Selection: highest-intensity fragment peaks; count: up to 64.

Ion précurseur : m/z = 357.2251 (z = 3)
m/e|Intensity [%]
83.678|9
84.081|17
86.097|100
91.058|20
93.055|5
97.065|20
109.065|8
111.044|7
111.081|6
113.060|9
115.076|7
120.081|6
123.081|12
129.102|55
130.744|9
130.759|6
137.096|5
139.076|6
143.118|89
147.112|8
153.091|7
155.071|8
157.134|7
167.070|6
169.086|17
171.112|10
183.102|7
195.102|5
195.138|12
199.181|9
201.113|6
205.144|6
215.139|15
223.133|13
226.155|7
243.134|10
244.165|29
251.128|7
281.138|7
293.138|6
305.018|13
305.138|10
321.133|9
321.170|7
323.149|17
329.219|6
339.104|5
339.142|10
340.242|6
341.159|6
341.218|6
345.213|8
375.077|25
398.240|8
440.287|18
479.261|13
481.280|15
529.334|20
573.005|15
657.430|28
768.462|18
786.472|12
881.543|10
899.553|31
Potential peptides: {"GLLEKIATPK": "99%"}
Modified residues: none | Theoretical neutral mass: 1068.6543 Da | Bond coverage: 7 of 9 | From protein: Glutathione S-transferase kappa 1 (GSTK1, Q9Y2Q3) | Order not shown by the fragments: G1-L2, I6-A7
Assigned peaks:
mz,ion
84.081,imm(K-17)
86.097,imm(L/I)
129.102,y1-18
143.118,a2
147.112,y1
171.112,b2
215.139,internal LE-28
226.155,y2-18
243.134,internal LE
244.165,y2
329.219,y6^2
345.213,y3
398.240,y4-18
529.334,y5
657.430,y6
768.462,y7-18
786.472,y7
881.543,y8-18
899.553,y8

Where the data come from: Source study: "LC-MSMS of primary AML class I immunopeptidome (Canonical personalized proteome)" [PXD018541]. Organism of origin: Homo sapiens. Experimental condition: material: leukemic blasts; clinical group: acute myeloid leukemia; extract: MHC class I peptides. A protease was not used on the sample before the peptides were measured. Spectrometer: Q Exactive HF.